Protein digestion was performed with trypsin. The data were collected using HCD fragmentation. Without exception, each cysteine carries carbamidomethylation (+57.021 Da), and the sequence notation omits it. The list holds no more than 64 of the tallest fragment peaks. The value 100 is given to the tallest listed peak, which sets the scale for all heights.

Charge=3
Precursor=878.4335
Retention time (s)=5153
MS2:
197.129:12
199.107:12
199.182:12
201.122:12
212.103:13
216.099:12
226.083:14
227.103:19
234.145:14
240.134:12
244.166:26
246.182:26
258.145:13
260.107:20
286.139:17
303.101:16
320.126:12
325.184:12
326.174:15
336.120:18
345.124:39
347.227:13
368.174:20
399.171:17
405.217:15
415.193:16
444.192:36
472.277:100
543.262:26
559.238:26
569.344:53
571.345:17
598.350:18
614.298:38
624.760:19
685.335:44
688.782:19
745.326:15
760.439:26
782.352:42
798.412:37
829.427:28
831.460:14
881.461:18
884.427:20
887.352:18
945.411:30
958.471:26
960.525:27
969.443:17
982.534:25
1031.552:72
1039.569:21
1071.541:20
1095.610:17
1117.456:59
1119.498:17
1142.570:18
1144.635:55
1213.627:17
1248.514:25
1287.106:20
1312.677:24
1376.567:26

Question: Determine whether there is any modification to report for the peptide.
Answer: Yes, report deamidation on N4.

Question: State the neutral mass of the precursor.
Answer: The calculation (m/z − 1.00728) × 3 returns 2632.279 Da.

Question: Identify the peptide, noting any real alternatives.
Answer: MVHN[Deamidated]GIEYGDMQLIAEAYHLLSK, probability 0.90

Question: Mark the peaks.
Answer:
m/z 234.145: y2 +SK
m/z 347.227: y3 +L
m/z 760.439: y6 +YHL
m/z 831.460: y7 +A
m/z 960.525: y8 +E
m/z 1031.552: y9 +A
m/z 1144.635: y10 +I
m/z 368.174: b3 +MVH
m/z 782.352: b7
m/z 945.411: b8 +Y
m/z 1117.456: b10 +GD
m/z 559.238: b10^2
m/z 1248.514: b11 +M
m/z 624.760: b11^2
m/z 1376.567: b12 +Q
m/z 688.782: b12^2
m/z 745.326: b13^2 +L
m/z 286.139: internal N[Deamidated]GI
m/z 336.120: internal YGD